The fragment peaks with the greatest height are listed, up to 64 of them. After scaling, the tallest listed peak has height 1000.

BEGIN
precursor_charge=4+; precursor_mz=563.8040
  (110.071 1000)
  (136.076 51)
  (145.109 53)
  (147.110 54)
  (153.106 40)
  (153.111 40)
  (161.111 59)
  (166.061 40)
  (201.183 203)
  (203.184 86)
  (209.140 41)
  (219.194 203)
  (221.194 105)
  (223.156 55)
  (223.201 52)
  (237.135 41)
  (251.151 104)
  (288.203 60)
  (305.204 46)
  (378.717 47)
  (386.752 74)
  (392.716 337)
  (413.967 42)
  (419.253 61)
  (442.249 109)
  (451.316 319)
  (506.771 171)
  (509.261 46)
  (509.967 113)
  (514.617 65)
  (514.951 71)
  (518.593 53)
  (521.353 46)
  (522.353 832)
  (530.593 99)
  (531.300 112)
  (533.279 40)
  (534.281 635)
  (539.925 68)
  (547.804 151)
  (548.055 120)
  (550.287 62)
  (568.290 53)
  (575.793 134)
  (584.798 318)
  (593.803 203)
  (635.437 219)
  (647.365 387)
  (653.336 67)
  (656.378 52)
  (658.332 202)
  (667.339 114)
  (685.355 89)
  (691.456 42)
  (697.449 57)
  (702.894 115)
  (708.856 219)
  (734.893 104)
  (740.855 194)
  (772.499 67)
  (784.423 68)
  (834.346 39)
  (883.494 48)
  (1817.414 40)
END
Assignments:
m/z 110.07: immonium H
m/z 209.14: internal HV-CO
m/z 223.16: internal IH-CO
m/z 237.14: internal HV
m/z 251.15: internal IH
m/z 386.75: y4++
m/z 392.72: b4++
m/z 419.25: b1+
m/z 442.25: b5++
m/z 451.32: y1+
m/z 506.77: b6++
m/z 522.35: y2+
m/z 534.28: b2+
m/z 539.93: b11+++
m/z 547.80: precursor-CH4SO++++
m/z 548.06: precursor-CH4SO++++ 13C
m/z 550.29: b7++
m/z 584.80: b8-H2O++
m/z 593.80: b8++
m/z 635.44: y3+
m/z 647.37: b3+
m/z 658.33: b9-H2O++
m/z 667.34: b9++
m/z 685.36: y9++
m/z 702.89: y10-CH4SO++
m/z 734.89: y10++
m/z 740.86: b10++
m/z 772.50: y4+
m/z 784.42: b4+
m/z 883.49: b5+
Assignment: [iTRAQ8plex]-NDIHVESSFM[Oxidation]HIAK[iTRAQ8plex]
ID confidence: secure
Mods: an iTRAQ 8-plex tag on the N-terminus, oxidation on M10 and an iTRAQ 8-plex tag on K14
Molecular formula: C85[13C]14H158N26[15N]2O29S
Calculated mass: 2251.1881 Da
Explained intensity: 71%
Bond coverage: 13 of 13

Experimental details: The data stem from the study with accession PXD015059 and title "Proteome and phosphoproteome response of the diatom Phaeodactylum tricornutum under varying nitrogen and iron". Sample: Phaeodactylum tricornutum. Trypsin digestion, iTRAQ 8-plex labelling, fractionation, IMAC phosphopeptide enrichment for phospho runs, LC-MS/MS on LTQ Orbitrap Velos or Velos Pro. Sample conditions: material: cells; fraction: fraction 1. Recorded on LTQ Orbitrap Velos.